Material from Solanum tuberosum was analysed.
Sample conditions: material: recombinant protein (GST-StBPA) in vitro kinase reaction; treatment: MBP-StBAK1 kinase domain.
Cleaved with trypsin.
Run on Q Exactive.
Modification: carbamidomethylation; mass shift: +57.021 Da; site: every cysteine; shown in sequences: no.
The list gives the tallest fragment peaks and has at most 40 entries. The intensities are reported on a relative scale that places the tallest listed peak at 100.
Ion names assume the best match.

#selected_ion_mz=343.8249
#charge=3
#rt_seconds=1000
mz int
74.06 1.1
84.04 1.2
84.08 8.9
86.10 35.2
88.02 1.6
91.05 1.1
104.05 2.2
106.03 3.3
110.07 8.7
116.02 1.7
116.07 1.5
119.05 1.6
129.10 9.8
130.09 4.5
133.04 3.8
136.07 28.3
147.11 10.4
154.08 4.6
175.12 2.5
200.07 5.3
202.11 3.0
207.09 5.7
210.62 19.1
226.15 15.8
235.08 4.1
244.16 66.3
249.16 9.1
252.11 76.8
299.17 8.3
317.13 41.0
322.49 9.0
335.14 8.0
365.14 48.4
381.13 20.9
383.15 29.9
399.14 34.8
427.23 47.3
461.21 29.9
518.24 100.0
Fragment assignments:
74.06	y1++
84.08	K-NH3 immonium
86.10	L/I immonium
104.05	M immonium
110.07	H immonium
129.10	y1-H2O
130.09	y1-NH3
133.04	C(cam) immonium
147.11	y1
200.07	b3++
226.15	y2-H2O
235.08	b2-NH3
244.16	y2
252.11	b2
322.49	parent-CH4SO+++
335.14	b3-CH4SO
381.13	b3-H2O
399.14	b3
461.21	y4
518.24	y5
Candidate: HNM(ox)LGGCPK (0.99)
Mods: oxidation on M3
Elemental formula: C41H68N14O13S2
Precursor mass error: -0.3 ppm
Intensity explained: 64%
Cleavages seen: 6 of 8
Organism: Schistosoma japonicum
Measured neutral mass: 1028.453 Da
Stretches of unproven order: H1-N2, G6-C7